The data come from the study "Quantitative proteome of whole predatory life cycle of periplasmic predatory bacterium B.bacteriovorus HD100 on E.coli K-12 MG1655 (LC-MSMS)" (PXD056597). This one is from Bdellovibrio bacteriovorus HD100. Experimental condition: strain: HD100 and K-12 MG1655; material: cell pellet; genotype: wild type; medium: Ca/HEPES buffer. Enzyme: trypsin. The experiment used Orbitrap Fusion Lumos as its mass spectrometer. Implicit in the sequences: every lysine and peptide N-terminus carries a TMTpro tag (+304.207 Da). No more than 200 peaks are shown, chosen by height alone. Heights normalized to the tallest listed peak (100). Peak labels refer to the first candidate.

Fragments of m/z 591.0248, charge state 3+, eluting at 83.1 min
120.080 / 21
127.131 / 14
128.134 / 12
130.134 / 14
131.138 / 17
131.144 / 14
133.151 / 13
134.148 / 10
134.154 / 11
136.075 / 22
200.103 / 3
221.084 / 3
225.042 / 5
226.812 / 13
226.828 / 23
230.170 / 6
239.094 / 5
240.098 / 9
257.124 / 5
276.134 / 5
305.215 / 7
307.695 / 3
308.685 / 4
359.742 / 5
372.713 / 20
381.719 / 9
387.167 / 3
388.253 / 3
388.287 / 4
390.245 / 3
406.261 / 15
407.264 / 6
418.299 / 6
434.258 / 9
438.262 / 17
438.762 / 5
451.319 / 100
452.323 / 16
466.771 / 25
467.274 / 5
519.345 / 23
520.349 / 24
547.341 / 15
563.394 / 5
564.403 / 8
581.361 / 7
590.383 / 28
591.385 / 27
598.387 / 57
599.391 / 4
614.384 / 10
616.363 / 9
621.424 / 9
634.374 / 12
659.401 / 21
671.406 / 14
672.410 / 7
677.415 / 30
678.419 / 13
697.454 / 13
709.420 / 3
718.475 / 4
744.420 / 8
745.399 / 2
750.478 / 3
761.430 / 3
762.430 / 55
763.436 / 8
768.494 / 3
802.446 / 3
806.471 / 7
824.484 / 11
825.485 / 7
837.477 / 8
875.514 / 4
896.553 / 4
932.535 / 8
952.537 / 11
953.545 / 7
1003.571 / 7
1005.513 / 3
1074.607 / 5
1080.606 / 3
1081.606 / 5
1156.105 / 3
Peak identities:
y1 +K	451.32
y2 +F	598.39
y3 +V	697.45
y4 +A	768.49
y6 +GA	896.55
b1 +E	434.26
b2 +L	547.34
b3 +S	634.37
b4 +Q	762.43
b5 +L	875.51
b6 +G	932.54
b7 +A	1003.57
b8 +A	1074.61
y2-NH3	581.36
y4-H2O	750.48
b3-H2O	616.36
b4-H2O	744.42
b4-NH3	745.40
a1	406.26
a2	519.35
int GAA	200.10
imm F	120.08
tag ion	305.22
reporter ion	127.13
reporter ion	128.13
reporter ion	130.13
reporter ion	131.14
reporter ion	131.14
reporter ion	133.15
reporter ion	134.15
reporter ion	134.15
a1 13C	407.26
y1 13C	452.32
y2 13C	599.39
b4 13C	763.44
Peptide matches:
1. ELSQLGAAVFK - 0.99
PTMs: only the fixed ones
Calculated monoisotopic mass: 1770.0537 Da
Intensity explained: 52%
Bonds covered: 10 of 10
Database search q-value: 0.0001
Order not fixed by the main ion series: none